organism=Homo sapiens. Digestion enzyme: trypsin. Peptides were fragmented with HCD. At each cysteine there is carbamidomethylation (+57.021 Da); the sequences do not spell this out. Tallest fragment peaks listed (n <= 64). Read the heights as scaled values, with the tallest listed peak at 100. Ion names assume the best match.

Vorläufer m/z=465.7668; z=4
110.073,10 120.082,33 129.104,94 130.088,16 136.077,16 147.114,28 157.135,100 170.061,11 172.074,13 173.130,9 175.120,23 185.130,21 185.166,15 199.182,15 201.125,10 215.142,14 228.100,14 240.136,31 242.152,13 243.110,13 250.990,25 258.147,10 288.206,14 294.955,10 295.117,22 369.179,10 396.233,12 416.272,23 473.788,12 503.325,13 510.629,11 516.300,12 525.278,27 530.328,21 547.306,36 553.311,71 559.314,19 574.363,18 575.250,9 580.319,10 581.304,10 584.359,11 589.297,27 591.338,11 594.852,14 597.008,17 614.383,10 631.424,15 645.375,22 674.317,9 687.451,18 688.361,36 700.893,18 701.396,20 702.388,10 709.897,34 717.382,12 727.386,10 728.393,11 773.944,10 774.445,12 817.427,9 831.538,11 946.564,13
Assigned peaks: 157.135 is a2, 129.104 is y1-H2O, 709.897 is y12²⁺, 147.114 is y1, 416.272 is y7²⁺, 645.375 is y11²⁺, 530.328 is y9²⁺, 185.130 is b2, 701.396 is y12-H2O²⁺+i, 559.314 is y14³⁺, 700.893 is y12-H2O²⁺, 597.008 is y15³⁺, 130.088 is y1-NH3, 631.424 is y5, 594.852 is y10²⁺, 503.325 is y4, 946.564 is y8, 516.300 is y13³⁺, 774.445 is y13²⁺+i, 473.788 is y8²⁺, 831.538 is y7, 773.944 is y13²⁺
Proposed peptides:
* AIEKETELDSLKDKLK [0.99]
Mods: none | Elemental formula: C81H142N20O29 | Monoisotopic mass: 1859.0252 Da | Error: +6.9 ppm | Matched intensity: 44% | Cleavages seen: 12 of 15 | From protein: Tax1-binding protein 1 (TAX1BP1, Q86VP1) | Protein positions: 245-260 | Measured neutral mass: 1859.038 Da | Order taken from the database: S10-L11, D13-L15